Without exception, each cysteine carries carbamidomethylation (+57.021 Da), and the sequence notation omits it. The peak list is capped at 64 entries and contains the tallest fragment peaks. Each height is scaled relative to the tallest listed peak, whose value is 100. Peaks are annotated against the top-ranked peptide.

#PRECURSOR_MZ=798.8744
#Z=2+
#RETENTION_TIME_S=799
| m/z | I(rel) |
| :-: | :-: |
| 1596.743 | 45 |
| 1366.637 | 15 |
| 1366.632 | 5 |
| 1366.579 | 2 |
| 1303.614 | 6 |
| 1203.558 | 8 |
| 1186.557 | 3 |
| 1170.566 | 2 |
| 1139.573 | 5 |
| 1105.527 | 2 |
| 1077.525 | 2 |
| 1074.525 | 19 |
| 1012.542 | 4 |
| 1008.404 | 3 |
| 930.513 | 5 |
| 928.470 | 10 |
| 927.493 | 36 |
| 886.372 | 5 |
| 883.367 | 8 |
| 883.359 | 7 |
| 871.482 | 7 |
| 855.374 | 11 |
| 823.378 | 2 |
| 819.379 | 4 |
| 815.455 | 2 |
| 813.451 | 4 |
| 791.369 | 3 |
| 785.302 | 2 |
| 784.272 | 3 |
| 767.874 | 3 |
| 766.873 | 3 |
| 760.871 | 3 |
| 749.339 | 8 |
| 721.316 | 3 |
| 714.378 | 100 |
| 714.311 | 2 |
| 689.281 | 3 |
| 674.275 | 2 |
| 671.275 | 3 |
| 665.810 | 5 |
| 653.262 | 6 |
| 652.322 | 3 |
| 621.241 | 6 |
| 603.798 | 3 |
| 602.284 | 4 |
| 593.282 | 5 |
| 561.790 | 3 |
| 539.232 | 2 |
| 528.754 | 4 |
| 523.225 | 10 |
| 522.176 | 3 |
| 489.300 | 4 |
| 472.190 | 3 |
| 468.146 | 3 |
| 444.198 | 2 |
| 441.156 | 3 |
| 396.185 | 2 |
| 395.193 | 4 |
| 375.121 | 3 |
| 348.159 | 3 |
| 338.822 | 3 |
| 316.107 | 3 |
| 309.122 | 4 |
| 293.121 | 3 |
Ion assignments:
714.38,y6+
813.45,y7+ +V
927.49,y9+ +GG
1074.53,y10+ +M(ox)
1203.56,y11+ +E
602.28,y11++
1366.63,y12+ +Y
749.34,y13++ +M
523.23,b4+
883.37,b8+
528.75,y10-H2O++
1139.57,y11-CH4SO+
1186.56,y11-NH3+
593.28,y11-H2O++
855.37,a8+
766.87,parent-CH4SO++
1596.74,parent+
Top candidate: VMYEM(ox)GGVPEELAR
ID confidence: confident
Modified residues: oxidation on M5; Intensity explained: 61%; Cleavages seen: 7 of 13; Neutral mass: 1595.734 Da; Residues whose order the peaks leave open: P9-R14

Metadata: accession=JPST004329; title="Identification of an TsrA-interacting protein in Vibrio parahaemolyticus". Sample conditions: organism: Vibrio parahaemolyticus; strain: RIMD2210633. Enzyme: trypsin.